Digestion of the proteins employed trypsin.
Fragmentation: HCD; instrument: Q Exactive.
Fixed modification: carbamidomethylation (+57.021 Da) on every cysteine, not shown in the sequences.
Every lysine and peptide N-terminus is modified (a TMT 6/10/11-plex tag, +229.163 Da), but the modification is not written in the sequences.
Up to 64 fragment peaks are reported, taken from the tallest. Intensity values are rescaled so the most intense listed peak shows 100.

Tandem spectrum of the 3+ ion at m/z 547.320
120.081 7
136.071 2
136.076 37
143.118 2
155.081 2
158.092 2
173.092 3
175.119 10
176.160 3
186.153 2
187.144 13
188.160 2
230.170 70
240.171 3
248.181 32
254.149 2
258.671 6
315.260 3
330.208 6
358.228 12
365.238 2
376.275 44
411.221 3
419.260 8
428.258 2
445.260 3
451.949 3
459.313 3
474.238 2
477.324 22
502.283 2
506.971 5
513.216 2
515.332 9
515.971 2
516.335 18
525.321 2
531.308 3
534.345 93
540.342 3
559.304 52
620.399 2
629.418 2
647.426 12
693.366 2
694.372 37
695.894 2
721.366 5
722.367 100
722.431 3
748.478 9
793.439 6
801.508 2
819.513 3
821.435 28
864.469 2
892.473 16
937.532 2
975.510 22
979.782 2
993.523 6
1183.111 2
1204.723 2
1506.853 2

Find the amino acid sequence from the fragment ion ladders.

Converting the precursor at m/z 547.320 (3+) to neutral mass gives 1638.938 Da.

y-ion ladder, read starting at the C-terminus, from H2O plus a proton (19.018):
y1 376.275: +357.257 = K(+229.16)
y2 477.324: +101.049 = T
y3 534.345: +57.021 = G
y4 647.426: +113.081 = L/I
y5 748.478: +101.052 = T
y6 819.513: +71.035 = A
From the last y ion to the intact peptide (MH+): 820.43 = a stretch of undetermined residues

b series, N-terminal end first, starting from the mass of a proton (1.007):
b1 358.228: +357.221 = Q with the terminal +229.16
b2 445.260: +87.032 = S
b3 502.283: +57.023 = G
b4 559.304: +57.021 = G
b5 722.367: +163.063 = Y
b6 821.435: +99.068 = V
b7 892.473: +71.038 = A
b8 993.523: +101.050 = T

The peptide assignment is QSGGYVATIGTK, for which the calculated mass is 1638.935 Da. The ladders do not distinguish L from I.

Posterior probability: 99%
Ions assigned: y(1) +K at 376.275; y(2) +T at 477.324; y(3) +G at 534.345; y(4) +I at 647.426; y(5) +T at 748.478; y(6) +A at 819.513; b(1) +Q at 358.228; b(2) +S at 445.260; b(3) +G at 502.283; b(4) +G at 559.304; b(5) +Y at 722.367; b(6) +V at 821.435; b(7) +A at 892.473; b(8) +T at 993.523; y(2)-H2O at 459.313; y(3)-H2O at 516.335; y(3)-H2O++ at 258.671; y(4)-H2O at 629.418; y(6)-H2O at 801.508; b(8)-H2O at 975.510; a(4) at 531.308; a(5) at 694.372; a(6) at 793.439; int. AT-H2O at 155.081; int. AT at 173.092; Imm-Y at 136.076; whole tag at 230.170